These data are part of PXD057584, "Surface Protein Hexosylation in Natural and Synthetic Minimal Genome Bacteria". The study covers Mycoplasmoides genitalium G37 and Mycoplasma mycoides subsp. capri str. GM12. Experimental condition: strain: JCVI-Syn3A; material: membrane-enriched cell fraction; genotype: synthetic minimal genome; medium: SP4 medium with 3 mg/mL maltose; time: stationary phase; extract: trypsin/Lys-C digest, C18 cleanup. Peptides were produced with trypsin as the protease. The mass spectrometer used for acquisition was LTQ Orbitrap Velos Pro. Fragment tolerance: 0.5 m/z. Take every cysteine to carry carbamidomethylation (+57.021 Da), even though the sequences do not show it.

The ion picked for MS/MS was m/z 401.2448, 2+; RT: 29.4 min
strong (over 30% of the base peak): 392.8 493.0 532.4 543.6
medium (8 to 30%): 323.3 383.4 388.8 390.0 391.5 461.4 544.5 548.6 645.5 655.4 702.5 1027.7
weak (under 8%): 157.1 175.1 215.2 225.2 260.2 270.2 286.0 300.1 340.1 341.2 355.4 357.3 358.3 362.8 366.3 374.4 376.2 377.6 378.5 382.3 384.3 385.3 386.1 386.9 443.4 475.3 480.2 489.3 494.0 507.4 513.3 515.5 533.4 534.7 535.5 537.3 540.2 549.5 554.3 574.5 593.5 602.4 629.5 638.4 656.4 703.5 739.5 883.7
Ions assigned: 260.2 [y2+ +IK], 374.4 [y3+ +N], 461.4 [y4+ +S], 532.4 [y5+ +A], 645.5 [y6+ +I], 702.5 [y7+ +G], 157.1 [b2+ +VG], 270.2 [b3+ +I], 341.2 [b4+ +A], 655.4 [b7+ +SNI], 357.3 [y3-NH3+], 443.4 [y4-H2O+], 638.4 [b7-NH3+], 323.3 [b4-H2O+ or y6++], 533.4 [y5+ isotope], 656.4 [b7+ isotope], 703.5 [y7+ isotope]
Peptide matches:
- VGIASNIK, probability 99%
Formula: C35H64N10O11
Error: -0.7 ppm
Explained intensity: 29%
Measured neutral mass: 800.475 Da
Residues the ladder does not order: none